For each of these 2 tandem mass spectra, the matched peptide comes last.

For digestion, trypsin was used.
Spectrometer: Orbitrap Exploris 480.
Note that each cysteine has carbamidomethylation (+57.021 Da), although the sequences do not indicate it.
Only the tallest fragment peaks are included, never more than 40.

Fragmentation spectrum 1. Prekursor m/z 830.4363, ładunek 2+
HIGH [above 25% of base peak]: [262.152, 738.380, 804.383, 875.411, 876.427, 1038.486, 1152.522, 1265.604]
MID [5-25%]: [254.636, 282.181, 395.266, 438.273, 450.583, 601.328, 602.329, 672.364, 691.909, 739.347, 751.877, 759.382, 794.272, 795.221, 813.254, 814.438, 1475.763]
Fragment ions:
262.152	y2 +SR
804.383	y7
875.411	y8 +A
1038.486	y9 +Y
1152.522	y10 +N
1265.604	y11 +L
1475.763	y13 +PL
738.380	y13 2+
282.181	b3 +ALP
395.266	b4 +L
438.273	int(PLLN)
Best candidate: ALPLLNYAPTTQN[+0.9840]SR, very high

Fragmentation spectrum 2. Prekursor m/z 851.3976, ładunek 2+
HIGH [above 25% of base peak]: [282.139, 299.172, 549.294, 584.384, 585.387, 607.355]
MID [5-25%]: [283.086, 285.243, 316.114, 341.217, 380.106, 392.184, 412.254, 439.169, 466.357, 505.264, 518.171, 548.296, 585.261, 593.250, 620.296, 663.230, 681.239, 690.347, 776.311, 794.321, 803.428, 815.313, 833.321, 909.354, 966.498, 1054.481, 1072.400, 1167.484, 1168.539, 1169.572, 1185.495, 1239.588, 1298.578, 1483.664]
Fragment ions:
316.114	b3 +DEA
518.171	b5 +N[+0.9840]S
681.239	b6 +Y
794.321	b7 +I
909.354	b8 +D
1072.400	b9 +Y
1185.495	b10 +L
1298.578	b11 +I
1483.664	b13 +NA
663.230	b6-H2O
776.311	b7-H2O
1167.484	b10-H2O
Best candidate: DEAN[+0.9840]SYIDYLINALS, high